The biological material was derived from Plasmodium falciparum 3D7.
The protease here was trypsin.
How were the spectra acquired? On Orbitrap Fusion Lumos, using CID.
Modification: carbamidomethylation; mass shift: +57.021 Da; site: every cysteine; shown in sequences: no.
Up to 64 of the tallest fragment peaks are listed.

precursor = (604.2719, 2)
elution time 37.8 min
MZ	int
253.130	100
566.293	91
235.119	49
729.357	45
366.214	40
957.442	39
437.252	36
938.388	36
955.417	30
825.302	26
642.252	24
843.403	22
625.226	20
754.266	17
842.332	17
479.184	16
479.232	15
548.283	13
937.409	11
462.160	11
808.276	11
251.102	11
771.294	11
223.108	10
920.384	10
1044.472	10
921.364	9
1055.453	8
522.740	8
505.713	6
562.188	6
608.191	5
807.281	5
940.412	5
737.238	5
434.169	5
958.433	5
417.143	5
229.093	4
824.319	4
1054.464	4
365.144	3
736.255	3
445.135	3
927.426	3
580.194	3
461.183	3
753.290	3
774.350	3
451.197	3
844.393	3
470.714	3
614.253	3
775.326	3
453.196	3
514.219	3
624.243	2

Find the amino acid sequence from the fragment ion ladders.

A precursor at m/z 604.2719 with charge 2+ means a neutral mass of 1206.529 Da.

For the y series, read from the C-terminus and start from water plus a proton (19.018):
y2 253.130: +234.112 = a gap consistent with A + Y, or F + S, or H + P
y3 366.214: +113.084 = L/I
y4 437.252: +71.038 = A
y5 566.293: +129.041 = E
y6 729.357: +163.064 = Y
y7 843.403: +114.046 = N
y8 957.442: +114.039 = N
y9 1044.472: +87.030 = S
From the end of the y ladder to the whole peptide (MH+): 163.06 = Y

From a start of one proton (1.007), the b ions read from the N-terminal end:
b2 251.102: +250.095 = a gap consistent with S + Y
b3 365.144: +114.042 = N
b4 479.184: +114.040 = N
b5 642.252: +163.068 = Y
b6 771.294: +129.042 = E
b7 842.332: +71.038 = A
b8 955.417: +113.085 = L/I
Remaining mass between the last b ion and MH+ - H2O: 234.11 = a gap consistent with A + Y, or F + S, or H + P

Combined: YSNNYEAL<gap 234.112>. These steps give only the mass of each gap. L is written for L/I.

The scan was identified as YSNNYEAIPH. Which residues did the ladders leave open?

- PH: calculated 234.112, observed 234.112
Peptide mass: 1206.531 Da (calculated).

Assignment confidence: 99%
Interpreted peaks: 223.108 -> a2 | 229.093 -> int. NN | 235.119 -> y2-H2O | 251.102 -> b2 | 253.130 -> y2 | 365.144 -> b3 | 366.214 -> y3 | 437.252 -> y4 | 451.197 -> a4 | 461.183 -> b4-H2O | 462.160 -> b4-NH3 | 470.714 -> y8-NH3++ | 479.184 -> b4 | 522.740 -> y9++ | 548.283 -> y5-H2O | 566.293 -> y5 | 614.253 -> a5 | 624.243 -> b5-H2O | 625.226 -> b5-NH3 | 642.252 -> b5 | 729.357 -> y6 | 753.290 -> b6-H2O | 754.266 -> b6-NH3 | 771.294 -> b6 | 824.319 -> b7-H2O | 825.302 -> b7-NH3 | 842.332 -> b7 | 843.403 -> y7 | 927.426 -> a8 | 937.409 -> b8-H2O | 938.388 -> b8-NH3 | 940.412 -> y8-NH3 | 955.417 -> b8 | 957.442 -> y8 | 1044.472 -> y9